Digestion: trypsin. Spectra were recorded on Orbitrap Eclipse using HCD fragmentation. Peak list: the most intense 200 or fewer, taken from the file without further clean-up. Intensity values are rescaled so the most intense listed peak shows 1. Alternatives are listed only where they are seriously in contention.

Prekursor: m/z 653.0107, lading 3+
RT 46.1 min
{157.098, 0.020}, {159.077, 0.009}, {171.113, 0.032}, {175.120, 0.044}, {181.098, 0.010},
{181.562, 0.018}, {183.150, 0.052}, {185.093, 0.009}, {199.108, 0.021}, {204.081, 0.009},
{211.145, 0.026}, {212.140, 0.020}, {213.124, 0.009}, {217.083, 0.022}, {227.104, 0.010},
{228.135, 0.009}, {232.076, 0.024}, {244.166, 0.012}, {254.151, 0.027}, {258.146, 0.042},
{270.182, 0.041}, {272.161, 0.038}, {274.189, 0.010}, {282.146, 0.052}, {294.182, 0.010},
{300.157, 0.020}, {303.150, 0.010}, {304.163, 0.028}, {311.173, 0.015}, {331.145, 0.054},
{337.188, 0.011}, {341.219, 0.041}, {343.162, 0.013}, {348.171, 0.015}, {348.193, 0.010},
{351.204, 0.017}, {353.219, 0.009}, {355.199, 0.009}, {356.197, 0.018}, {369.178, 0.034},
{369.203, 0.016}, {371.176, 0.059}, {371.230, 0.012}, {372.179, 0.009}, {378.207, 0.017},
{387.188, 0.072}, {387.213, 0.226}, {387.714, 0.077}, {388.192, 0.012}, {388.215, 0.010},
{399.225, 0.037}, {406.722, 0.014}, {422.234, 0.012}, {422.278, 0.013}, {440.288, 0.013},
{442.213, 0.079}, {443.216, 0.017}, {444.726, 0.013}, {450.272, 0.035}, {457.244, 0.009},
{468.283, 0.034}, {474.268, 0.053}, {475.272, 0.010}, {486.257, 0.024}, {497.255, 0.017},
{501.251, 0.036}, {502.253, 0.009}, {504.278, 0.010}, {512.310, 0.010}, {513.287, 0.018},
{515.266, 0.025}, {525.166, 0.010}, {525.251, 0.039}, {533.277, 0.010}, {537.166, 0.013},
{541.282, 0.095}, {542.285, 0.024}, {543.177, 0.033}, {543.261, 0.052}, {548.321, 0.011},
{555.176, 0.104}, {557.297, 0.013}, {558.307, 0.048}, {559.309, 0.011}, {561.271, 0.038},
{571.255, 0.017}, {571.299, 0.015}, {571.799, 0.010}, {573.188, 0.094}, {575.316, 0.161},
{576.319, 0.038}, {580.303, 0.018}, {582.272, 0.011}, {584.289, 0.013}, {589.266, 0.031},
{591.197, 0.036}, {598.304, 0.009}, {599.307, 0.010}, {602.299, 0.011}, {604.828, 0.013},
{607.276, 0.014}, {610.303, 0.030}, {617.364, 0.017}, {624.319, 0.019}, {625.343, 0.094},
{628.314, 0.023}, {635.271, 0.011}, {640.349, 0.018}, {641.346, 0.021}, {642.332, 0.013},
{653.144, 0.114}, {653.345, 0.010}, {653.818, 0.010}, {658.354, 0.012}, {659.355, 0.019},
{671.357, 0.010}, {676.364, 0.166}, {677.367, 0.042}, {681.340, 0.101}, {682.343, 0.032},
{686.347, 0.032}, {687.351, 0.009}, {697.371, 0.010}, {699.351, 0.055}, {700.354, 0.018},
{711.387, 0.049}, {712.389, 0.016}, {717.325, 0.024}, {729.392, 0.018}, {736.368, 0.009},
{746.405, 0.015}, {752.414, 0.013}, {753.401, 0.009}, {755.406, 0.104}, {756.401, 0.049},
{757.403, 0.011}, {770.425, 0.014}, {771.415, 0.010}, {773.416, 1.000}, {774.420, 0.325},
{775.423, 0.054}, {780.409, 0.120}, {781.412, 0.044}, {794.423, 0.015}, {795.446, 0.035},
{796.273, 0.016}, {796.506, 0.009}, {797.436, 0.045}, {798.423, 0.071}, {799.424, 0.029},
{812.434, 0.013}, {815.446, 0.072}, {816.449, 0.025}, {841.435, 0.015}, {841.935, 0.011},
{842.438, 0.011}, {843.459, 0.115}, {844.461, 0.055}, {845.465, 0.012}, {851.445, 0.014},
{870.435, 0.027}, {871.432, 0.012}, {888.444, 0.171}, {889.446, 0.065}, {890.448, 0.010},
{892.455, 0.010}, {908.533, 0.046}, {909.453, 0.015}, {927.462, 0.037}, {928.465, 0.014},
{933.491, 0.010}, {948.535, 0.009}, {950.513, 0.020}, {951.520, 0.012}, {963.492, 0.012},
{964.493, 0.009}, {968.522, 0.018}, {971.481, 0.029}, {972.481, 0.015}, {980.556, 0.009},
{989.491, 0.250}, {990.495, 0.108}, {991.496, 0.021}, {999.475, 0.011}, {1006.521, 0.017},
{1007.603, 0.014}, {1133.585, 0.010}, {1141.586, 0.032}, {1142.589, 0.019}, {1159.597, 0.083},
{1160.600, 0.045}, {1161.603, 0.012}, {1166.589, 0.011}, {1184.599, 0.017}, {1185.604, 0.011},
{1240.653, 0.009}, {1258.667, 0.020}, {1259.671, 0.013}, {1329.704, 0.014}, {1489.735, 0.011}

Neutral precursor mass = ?
1956.010 Da, where the mass equals 3 times (m/z − 1.00728).

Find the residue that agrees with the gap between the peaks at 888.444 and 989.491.
The interval measures 101.047 and matches threonine (T), residue mass 101.048.

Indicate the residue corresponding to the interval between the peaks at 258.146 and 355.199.
The match is proline (P): gap 97.053, residue mass 97.053.

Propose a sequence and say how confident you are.
VGTPIC[+57.0215]AVK[+42.0106]TDPTTK[+42.0106]ER [90%]

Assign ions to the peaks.
175.120 [y1]; 304.163 [y2]; 474.268 [y3]; 575.316 [y4]; 676.364 [y5]; 773.416 [y6]; 387.213 [y6^2]; 888.444 [y7]; 444.726 [y7^2]; 989.491 [y8]; 1159.597 [y9]; 580.303 [y9^2]; 1258.667 [y10]; 1329.704 [y11]; 1489.735 [y12]; 157.098 [b2]; 258.146 [b3]; 355.199 [b4]; 468.283 [b5]; 628.314 [b6]; 699.351 [b7]; 798.423 [b8]; 968.522 [b9]; 1184.599 [b11]; 457.244 [y3-NH3]; 658.354 [y5-H2O]; 755.406 [y6-H2O]; 378.207 [y6-H2O^2]; 870.435 [y7-H2O]; 971.481 [y8-H2O]; 1141.586 [y9-H2O]; 571.299 [y9-H2O^2]; 1240.653 [y10-H2O]; 736.368 [y12-H2O^2]; 841.435 [y14-H2O^2]; 892.455 [y15-NH3^2]; 337.188 [b4-H2O]; 450.272 [b5-H2O]; 610.303 [b6-H2O]; 681.340 [b7-H2O]; 780.409 [b8-H2O]; 950.513 [b9-H2O]; 1166.589 [b11-H2O]; 584.289 [b11-NH3^2]; 440.288 [a5]; 671.357 [a7]; 770.425 [a8]; 159.077 [int. GT]; 171.113 [int. AV]; 181.098 [int. TP-H2O]; 183.150 [int. PI-CO]; 199.108 [int. TP]; 204.081 [int. C[+57.0215]A-CO]; 211.145 [int. PI]; 217.083 [int. TD]; 232.076 [int. C[+57.0215]A]; 244.166 [int. K[+42.0106]T-CO]; 254.151 [int. K[+42.0106]T-H2O]; 270.182 [int. VK[+42.0106]]; 272.161 [int. K[+42.0106]T]; 282.146 [int. K[+42.0106]E-H2O]; 300.157 [int. K[+42.0106]E]; 331.145 [int. C[+57.0215]AV]; 341.219 [int. AVK[+42.0106]]; 353.219 [int. VK[+42.0106]T-H2O]; 369.178 [int. K[+42.0106]TD-H2O]; 371.176 [int. PIC[+57.0215]]; 371.230 [int. VK[+42.0106]T]; 387.188 [int. K[+42.0106]TD]; 442.213 [int. PIC[+57.0215]A]; 486.257 [int. VK[+42.0106]TD]; 501.251 [int. C[+57.0215]AVK[+42.0106]]; 502.253 [int. TTK[+42.0106]E]; 541.282 [int. PIC[+57.0215]AV]; 599.307 [int. PTTK[+42.0106]E]; 711.387 [int. PIC[+57.0215]AVK[+42.0106]]; 372.179 [int. PIC[+57.0215]+i]; 387.714 [y6^2+i]; 388.192 [int. K[+42.0106]TD+i]; 388.215 [y6^2+2i]; 443.216 [int. PIC[+57.0215]A+i]; 475.272 [y3+i]; 542.285 [int. PIC[+57.0215]AV+i]; 571.799 [y9-H2O^2+i]; 576.319 [y4+i]; 677.367 [y5+i]; 682.343 [b7-H2O+i]; 700.354 [b7+i]; 712.389 [int. PIC[+57.0215]AVK[+42.0106]+i]; 774.420 [y6+i]; 775.423 [y6+2i]; 781.412 [b8-H2O+i]; 799.424 [b8+i]; 841.935 [y14-H2O^2+i]; 842.438 [y14-H2O^2+2i]; 871.432 [y7-H2O+i]; 889.446 [y7+i]; 890.448 [y7+2i]; 951.520 [b9-H2O+i]; 972.481 [y8-H2O+i]; 990.495 [y8+i]; 991.496 [y8+2i]; 1142.589 [y9-H2O+i]; 1160.600 [y9+i]; 1161.603 [y9+2i]; 1185.604 [b11+i]; 1259.671 [y10+i]

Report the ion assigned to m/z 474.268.
m/z: 474.268 | Ion: y3 | Description: the last 3 residues (KER), charge 1+

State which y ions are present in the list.
y1, y2, y3, y4, y5, y6, y7, y8, y9, y10, y11 and y12.

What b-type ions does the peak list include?
b2, b3, b4, b5, b6, b7, b8, b9 and b11.

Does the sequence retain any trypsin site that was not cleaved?
Count: 0.